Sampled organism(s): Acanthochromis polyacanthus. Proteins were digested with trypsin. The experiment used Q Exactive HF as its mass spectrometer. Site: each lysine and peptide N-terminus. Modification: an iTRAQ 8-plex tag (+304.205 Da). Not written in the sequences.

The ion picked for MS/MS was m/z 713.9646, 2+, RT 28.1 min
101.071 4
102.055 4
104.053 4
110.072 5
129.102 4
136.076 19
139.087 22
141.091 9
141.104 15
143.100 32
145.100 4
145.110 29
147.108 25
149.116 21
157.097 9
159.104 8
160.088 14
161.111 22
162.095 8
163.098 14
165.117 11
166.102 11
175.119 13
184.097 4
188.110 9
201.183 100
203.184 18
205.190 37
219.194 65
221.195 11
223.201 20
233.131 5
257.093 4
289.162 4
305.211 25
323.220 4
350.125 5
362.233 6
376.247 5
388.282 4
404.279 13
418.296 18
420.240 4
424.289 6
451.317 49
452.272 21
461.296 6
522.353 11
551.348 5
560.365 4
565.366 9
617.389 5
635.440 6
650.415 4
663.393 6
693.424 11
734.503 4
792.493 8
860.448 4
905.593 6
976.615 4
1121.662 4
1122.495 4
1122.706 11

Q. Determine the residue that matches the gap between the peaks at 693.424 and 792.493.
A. The match is valine (V): gap 99.069, residue mass 99.068.

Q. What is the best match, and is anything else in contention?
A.
1. FIQVIAK [firm]

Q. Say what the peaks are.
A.
101.071: Q immonium
305.211: intact tag
424.289: a1
451.317: y1
522.353: y2
565.366: b2
635.440: y3
693.424: b3
734.503: y4
792.493: b4
976.615: b6

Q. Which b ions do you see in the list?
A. b2, b3, b4 and b6.

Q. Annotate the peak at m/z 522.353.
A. m/z 522.353 is due to y2, that is, the last 2 residues (AK), charge 1+.

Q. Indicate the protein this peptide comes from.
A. asparaginase (A0A3Q1F4K6), residues 438 to 444; it is shared, with other genes numbering 2.

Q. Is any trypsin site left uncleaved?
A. No site was missed.